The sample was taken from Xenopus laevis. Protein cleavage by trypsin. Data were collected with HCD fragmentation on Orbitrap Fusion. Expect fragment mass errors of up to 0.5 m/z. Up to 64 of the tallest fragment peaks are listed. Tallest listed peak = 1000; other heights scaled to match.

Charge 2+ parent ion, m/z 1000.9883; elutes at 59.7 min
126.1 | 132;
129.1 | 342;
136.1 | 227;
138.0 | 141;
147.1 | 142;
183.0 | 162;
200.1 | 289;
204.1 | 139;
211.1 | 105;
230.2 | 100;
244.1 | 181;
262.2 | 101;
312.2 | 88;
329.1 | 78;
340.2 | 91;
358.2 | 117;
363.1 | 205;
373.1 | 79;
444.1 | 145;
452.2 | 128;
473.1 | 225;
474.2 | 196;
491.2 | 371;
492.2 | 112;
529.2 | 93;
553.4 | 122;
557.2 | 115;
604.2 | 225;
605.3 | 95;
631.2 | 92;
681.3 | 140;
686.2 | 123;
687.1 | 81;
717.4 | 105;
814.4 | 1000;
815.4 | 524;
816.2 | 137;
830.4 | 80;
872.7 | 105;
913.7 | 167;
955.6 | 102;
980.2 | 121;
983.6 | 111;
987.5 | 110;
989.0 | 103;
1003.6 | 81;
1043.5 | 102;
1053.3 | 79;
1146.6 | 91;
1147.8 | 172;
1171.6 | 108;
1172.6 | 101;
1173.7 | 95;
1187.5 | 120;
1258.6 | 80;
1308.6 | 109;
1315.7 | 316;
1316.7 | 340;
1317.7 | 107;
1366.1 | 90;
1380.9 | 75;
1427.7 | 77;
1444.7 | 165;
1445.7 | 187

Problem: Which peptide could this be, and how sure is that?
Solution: AQEDLEGSEEVPLIQTKD
Estimated probability: 0.99

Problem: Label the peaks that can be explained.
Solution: b2-17 183.0, b2 200.1, y2-18 244.1, y2 262.2, b3-17 312.2, b3 329.1, y3 363.1, b4 444.1, y4 491.2, y4 isotope 492.2, a5 529.2, b5 557.2, y5 604.2, y5 isotope 605.3, b6 686.2, y6 717.4, y7 814.4, y7 isotope 815.4, b8 830.4, y8 913.7, y10 1171.6, y10 isotope 1172.6, b11 1187.5, y11 1258.6, y12 1315.7, y13-17 1427.7, y13 1444.7

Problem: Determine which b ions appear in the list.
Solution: b2, b3, b4, b5, b6, b8 and b11.

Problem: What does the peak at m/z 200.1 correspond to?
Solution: Ion: b2. m/z: 200.1. Corresponds to the first 2 residues (AQ), charge 1+.

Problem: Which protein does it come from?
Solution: ubiquitinyl hydrolase 1 (usp9x.S, A0A8J0UK13), residues 2531 to 2548 (other genes whose proteins hold it: 1).

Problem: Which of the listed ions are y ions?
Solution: y2, y3, y4, y5, y6, y7, y8, y10, y11, y12 and y13.